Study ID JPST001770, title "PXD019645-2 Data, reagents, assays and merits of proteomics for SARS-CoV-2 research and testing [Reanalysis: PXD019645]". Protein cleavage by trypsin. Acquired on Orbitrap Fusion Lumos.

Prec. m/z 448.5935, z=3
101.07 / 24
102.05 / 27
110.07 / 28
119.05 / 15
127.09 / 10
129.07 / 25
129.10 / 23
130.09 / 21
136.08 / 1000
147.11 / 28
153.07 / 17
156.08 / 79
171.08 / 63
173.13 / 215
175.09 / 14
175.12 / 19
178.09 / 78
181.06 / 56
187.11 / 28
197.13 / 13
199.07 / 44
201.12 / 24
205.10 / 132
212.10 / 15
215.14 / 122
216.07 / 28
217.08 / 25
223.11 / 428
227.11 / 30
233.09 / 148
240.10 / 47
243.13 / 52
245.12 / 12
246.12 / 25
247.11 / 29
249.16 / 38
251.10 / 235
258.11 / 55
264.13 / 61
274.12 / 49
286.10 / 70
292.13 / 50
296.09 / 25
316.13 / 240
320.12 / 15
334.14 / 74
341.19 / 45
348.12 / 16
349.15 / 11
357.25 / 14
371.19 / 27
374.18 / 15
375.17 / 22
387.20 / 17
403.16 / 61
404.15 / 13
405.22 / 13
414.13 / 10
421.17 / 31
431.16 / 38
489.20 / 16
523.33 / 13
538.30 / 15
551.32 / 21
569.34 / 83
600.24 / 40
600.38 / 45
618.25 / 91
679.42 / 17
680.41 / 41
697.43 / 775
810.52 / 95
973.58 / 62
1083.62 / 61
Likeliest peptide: LEQYIPSRPLK [0.99]
PTMs: none
Molecular formula: C62H102N16O17
Theoretical neutral mass: 1342.7609 Da
Error: -1.6 ppm
Matched intensity: 50%
Labelled peaks: [(147.11, "y1"), (357.25, "y3"), (600.38, "y5"), (697.43, "y6"), (810.52, "y7"), (973.58, "y8"), (551.32, "y9++"), (243.13, "b2"), (371.19, "b3"), (129.10, "y1-H2O"), (130.09, "y1-NH3"), (679.42, "y6-H2O"), (680.41, "y6-NH3"), (1083.62, "y9-H2O"), (215.14, "a2"), (240.10, "EQ-H2O internal"), (258.11, "EQ internal"), (264.13, "QY-CO internal"), (292.13, "QY internal"), (341.19, "PSR internal"), (403.16, "EQY-H2O internal"), (421.17, "EQY internal"), (101.07, "Imm-Q"), (102.05, "Imm-E"), (136.08, "Imm-Y")]